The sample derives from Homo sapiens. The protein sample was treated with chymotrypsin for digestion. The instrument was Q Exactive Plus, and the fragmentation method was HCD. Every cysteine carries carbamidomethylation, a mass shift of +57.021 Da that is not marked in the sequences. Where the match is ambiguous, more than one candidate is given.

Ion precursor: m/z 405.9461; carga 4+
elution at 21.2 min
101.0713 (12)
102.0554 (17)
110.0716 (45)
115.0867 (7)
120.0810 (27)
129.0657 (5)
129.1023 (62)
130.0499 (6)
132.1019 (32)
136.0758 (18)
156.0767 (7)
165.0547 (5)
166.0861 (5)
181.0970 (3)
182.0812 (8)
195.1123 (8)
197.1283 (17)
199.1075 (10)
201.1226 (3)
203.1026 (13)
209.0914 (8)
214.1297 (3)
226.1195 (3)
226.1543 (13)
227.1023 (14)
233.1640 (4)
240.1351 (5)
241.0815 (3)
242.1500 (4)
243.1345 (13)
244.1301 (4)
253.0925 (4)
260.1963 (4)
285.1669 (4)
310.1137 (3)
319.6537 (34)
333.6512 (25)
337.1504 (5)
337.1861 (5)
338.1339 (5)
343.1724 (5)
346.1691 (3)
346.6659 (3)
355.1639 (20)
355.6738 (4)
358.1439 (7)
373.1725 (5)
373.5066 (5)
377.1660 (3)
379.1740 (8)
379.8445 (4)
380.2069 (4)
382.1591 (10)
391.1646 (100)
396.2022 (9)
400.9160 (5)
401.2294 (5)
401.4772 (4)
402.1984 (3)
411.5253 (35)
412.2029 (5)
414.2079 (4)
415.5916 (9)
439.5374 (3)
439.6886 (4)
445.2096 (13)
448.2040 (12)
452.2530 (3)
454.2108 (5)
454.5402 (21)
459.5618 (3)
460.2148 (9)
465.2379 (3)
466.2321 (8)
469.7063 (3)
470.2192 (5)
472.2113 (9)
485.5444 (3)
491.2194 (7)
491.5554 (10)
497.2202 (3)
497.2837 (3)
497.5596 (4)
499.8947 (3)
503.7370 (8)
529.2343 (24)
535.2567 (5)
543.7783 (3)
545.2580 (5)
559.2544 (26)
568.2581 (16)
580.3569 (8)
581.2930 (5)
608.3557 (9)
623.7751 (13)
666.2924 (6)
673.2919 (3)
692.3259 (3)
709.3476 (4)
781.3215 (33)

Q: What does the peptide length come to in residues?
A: Peptide length = 14 residues.

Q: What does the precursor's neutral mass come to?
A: First m/z − 1.00728, then × 4: 1619.755 Da.

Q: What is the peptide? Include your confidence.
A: RGEEGHDPKEPEQL, 0.99

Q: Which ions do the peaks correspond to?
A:
mz,ion
132.1019,y(1)
214.1297,b(2)
343.1724,b(3)
472.2113,b(4)
529.2343,b(5)
666.2924,b(6)
333.6512,b(6)^2
781.3215,b(7)
391.1646,b(7)^2
439.6886,b(8)^2
503.7370,b(9)^2
568.2581,b(10)^2
379.1740,b(10)^3
411.5253,b(11)^3
454.5402,b(12)^3
497.2202,b(13)^3
242.1500,y(2)-18
243.1345,y(2)-17
454.2108,b(4)-18
382.1591,b(7)-18^2
559.2544,b(10)-18^2
199.1075,int EP-28
209.0914,int EP-18
226.1543,int PK
227.1023,int EP
253.0925,int HD
310.1137,int GHD
470.2192,int DPKE
581.2930,int PKEPE
709.3476,int PKEPEQ
101.0713,immonium Q
102.0554,immonium E
110.0716,immonium H
497.5596,b(13)^3 M+1

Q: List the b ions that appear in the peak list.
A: b2, b3, b4, b5, b6, b7, b8, b9, b10, b11, b12 and b13.